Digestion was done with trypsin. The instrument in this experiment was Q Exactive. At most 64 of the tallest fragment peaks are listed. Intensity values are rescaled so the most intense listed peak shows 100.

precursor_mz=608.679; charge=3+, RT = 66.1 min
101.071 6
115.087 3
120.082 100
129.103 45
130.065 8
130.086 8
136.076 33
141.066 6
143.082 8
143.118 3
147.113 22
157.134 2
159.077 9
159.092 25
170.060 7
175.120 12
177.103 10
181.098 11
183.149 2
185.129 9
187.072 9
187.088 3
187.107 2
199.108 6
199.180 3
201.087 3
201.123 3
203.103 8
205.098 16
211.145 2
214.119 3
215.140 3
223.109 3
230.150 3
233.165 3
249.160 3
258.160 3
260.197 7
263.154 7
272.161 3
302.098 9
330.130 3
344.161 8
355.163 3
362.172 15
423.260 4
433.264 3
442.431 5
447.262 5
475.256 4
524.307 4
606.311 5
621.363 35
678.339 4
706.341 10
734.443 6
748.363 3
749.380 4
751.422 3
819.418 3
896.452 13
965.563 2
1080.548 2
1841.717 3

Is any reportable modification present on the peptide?
No reportable modification.

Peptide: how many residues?
Residues: 16.

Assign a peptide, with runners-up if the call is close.
#1 TKEAEFISAILPTYIK (0.99)

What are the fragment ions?
147.113 y1+
260.197 y2+
423.260 y3+
524.307 y4+
621.363 y5+
734.443 y6+
230.150 b2+
706.341 b6+
819.418 b7+
129.103 y1-H2O+
130.086 y1-NH3+
141.066 int SA-H2O
157.134 int AI-CO
159.077 int SA
181.098 int PT-H2O
183.149 int LP-CO
185.129 int AI
199.108 int PT
201.087 int EA
201.123 int IS
211.145 int LP
272.161 int ISA
330.130 int EAE
344.161 int PTY-H2O
362.172 int PTY
475.256 int LPTY
120.082 imm(F)
136.076 imm(Y)

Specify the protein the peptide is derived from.
Nucleoside hydrolase (FUT82_09765, A0A0B7GSZ1, Treponema phagedenis), residues 219 to 234.